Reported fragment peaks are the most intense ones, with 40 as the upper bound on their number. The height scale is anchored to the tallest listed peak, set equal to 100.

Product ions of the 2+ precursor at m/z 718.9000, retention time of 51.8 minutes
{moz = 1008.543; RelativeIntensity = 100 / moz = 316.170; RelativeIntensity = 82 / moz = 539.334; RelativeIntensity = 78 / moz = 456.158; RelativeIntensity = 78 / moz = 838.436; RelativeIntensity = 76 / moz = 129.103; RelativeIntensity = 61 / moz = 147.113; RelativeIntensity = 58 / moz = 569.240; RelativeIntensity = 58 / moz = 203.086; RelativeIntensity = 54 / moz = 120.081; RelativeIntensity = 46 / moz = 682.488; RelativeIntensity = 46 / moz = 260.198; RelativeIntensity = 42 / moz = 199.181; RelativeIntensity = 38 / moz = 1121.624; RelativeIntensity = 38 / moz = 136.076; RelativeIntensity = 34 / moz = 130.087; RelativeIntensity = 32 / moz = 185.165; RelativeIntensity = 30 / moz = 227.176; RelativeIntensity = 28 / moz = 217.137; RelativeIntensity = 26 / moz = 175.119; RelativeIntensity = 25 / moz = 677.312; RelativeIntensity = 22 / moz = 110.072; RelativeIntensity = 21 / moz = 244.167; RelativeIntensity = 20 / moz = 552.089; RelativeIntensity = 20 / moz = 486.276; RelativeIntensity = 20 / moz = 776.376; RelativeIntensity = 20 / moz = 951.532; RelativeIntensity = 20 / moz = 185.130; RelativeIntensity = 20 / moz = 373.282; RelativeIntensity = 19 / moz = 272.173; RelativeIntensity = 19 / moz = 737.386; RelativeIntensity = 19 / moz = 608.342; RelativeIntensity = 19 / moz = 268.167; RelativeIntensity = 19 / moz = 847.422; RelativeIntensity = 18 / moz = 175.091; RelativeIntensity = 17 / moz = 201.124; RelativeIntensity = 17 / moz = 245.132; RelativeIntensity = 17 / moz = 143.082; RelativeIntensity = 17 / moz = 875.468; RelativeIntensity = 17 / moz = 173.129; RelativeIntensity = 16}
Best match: MAILGITESFQVK - 99%
Chemical formula: C65H109N15O19S
Mass error: +7.6 ppm
Bond coverage: 8 of 12
Fragment ions: 120.081 is imm F, 129.103 is y(1)-H2O, 130.087 is y(1)-NH3, 147.113 is y(1), 175.091 is a(2), 185.130 is int(AI), 199.181 is int(IL-CO), 203.086 is b(2), 227.176 is int(IL), 316.170 is b(3), 486.276 is b(5), 608.342 is y(5), 737.386 is y(6), 838.436 is y(7), 1008.543 is y(9), 1121.624 is y(10)

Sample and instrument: Sample source (organism): Homo sapiens. Dissociation method: HCD.